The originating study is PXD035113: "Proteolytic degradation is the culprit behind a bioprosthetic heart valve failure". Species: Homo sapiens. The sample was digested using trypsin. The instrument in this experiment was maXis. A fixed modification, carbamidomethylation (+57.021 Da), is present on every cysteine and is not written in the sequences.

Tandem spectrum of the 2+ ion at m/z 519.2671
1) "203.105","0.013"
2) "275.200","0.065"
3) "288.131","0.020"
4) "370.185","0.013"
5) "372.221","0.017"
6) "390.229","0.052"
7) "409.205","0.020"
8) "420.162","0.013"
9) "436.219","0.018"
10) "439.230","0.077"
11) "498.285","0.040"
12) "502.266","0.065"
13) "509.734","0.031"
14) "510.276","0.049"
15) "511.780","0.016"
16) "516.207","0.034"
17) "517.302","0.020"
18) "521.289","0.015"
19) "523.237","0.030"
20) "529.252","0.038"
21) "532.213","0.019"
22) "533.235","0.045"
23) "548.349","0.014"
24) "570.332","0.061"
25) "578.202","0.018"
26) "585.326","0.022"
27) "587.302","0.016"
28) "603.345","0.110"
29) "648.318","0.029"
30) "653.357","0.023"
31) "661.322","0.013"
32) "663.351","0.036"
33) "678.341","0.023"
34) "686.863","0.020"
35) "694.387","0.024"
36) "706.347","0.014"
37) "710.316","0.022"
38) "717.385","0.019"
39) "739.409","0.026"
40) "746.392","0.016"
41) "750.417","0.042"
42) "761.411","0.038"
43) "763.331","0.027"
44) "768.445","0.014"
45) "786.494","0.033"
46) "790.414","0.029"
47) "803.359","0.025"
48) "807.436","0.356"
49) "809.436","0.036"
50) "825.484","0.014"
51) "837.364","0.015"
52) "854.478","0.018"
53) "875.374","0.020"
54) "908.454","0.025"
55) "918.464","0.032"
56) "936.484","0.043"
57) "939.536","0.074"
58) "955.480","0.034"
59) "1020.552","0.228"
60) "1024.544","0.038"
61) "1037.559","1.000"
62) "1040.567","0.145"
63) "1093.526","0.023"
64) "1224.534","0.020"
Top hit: TEGFNVDKK
Conf.: high
Modifications: none
Monoisotopic mass: 1036.5189 Da
Precursor error: +0.7 ppm
Intensity explained: 21%
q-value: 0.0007
Protein match: Vitronectin (VTN, P04004)
Position in protein: 29-37
Organism: Homo sapiens
Fragment matches: 807.436 is y7 | 603.345 is y5 | 390.229 is y3 | 936.484 is y8 | 750.417 is y6 | 918.464 is y8-H2O | 790.414 is y7-NH3 | 763.331 is b7 | 585.326 is y5-H2O | 532.213 is b5-NH3 | 372.221 is y3-H2O | 203.105 is a2